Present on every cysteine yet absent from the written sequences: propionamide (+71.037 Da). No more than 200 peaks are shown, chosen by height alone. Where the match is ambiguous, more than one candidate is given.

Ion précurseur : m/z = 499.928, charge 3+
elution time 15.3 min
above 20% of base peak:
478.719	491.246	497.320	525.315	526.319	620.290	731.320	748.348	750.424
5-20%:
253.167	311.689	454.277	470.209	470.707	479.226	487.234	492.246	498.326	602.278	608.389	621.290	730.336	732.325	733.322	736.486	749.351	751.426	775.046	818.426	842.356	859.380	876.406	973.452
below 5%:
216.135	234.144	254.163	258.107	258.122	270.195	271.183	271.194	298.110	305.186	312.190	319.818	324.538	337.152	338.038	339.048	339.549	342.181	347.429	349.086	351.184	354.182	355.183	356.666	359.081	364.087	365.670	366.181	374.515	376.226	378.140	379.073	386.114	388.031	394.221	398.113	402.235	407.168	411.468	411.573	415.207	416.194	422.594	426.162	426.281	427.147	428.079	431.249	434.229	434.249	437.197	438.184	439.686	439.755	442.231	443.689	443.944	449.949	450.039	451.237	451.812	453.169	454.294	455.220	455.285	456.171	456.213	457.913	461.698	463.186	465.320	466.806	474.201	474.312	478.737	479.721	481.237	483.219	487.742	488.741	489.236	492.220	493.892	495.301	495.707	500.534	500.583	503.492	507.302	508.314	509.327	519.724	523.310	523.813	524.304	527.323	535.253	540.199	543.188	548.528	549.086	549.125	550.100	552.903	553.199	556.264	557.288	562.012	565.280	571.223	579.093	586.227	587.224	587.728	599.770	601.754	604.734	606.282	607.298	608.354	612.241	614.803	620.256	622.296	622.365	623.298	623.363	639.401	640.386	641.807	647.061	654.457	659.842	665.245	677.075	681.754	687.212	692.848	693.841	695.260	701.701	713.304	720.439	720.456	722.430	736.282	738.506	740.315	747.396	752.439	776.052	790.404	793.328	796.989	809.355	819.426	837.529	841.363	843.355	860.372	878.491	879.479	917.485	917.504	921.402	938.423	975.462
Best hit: LRPSAPQQEGEASK, 99%
Monoisotopic mass: 1496.7583 Da
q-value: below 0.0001
Measured neutral mass: 1496.762 Da
Peptide ends: one end was not made by the enzyme
Order taken from the database: P3-S4, S13-K14
Fragment annotation:
mz,ion
234.144,y2
305.186,y3
434.229,y4
491.246,y5
620.290,y6
748.348,y7
876.406,y8
973.452,y9
487.234,y9^2+
614.803,y12^2+
692.848,y13^2+
270.195,b2
454.277,b4
525.315,b5
622.365,b6
311.689,b6^2+
750.424,b7
878.491,b8
439.755,b8^2+
216.135,y2-H2O
602.278,y6-H2O
730.336,y7-H2O
731.320,y7-NH3
365.670,y7-H2O^2+
859.380,y8-NH3
478.719,y9-NH3^2+
606.282,y12-NH3^2+
253.167,b2-NH3
507.302,b5-H2O
426.281,a4
497.320,a5
722.430,a7
254.163,int(RP)
258.107,int(QE)
483.219,int(PQQE)
312.190,b6^2+ iso1
455.285,b4 iso1
492.246,y5 iso1
498.326,a5 iso1
526.319,b5 iso1
527.323,b5 iso2
621.290,y6 iso1
622.296,y6 iso2
623.298,y6 iso3
623.363,b6 iso1
732.325,y7-NH3 iso1
733.322,y7-NH3 iso2
749.351,y7 iso1
751.426,b7 iso1

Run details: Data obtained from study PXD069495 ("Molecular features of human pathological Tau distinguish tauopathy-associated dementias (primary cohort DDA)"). The sample was sourced from Homo sapiens. Experimental condition: material: cerebral cortex; clinical group: chronic traumatic encephalopathy; extract: sarkosyl-insoluble fraction. Enzyme used for proteolysis: trypsin. The peptides were measured on timsTOF Pro.